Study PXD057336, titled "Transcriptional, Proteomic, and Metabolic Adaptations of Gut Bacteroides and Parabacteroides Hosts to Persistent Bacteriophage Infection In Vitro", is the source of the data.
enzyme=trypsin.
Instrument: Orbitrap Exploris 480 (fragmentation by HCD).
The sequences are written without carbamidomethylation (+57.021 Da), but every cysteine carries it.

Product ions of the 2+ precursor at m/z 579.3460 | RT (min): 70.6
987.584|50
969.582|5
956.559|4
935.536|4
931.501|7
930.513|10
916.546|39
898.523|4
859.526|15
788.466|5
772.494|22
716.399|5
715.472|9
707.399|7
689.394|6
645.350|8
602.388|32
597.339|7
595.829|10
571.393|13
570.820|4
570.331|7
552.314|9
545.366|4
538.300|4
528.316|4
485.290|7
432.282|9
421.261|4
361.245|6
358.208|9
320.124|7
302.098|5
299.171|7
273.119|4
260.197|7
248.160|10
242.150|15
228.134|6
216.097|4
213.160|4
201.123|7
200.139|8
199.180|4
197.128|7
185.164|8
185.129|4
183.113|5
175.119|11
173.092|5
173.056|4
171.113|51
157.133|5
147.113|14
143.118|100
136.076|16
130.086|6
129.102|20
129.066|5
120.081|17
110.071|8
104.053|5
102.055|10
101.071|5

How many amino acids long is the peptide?
13 residues long.

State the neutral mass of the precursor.
Computed: 1156.677 Da. Method: (m/z − 1.00728) × 2.

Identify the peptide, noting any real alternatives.
GIAGSGIGLALTK - 0.99

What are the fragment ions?
101.071 → internal AG-CO
129.066 → internal AG
129.102 → y(1)-H2O
130.086 → y(1)-NH3
143.118 → a(2)
147.113 → y(1)
157.133 → internal IA-CO
171.113 → b(2)
185.129 → internal IA
216.097 → internal AGS
228.134 → internal GIG
242.150 → b(3)
248.160 → y(2)
273.119 → internal AGSG
299.171 → b(4)
361.245 → y(3)
421.261 → y(9)-H2O^2
432.282 → y(4)
485.290 → y(11)-H2O^2
538.300 → b(7)-H2O
545.366 → y(5)
602.388 → y(6)
715.472 → y(7)
772.494 → y(8)
859.526 → y(9)
916.546 → y(10)
969.582 → y(11)-H2O
987.584 → y(11)
Probably mixed in: DGEFVSPAFVASKEVR/3 at m/z 579.96, with b(2) 173.056, y(1) 175.119, b(3) 302.098, y(6) 689.394, y(7) 788.466, y(8) 935.536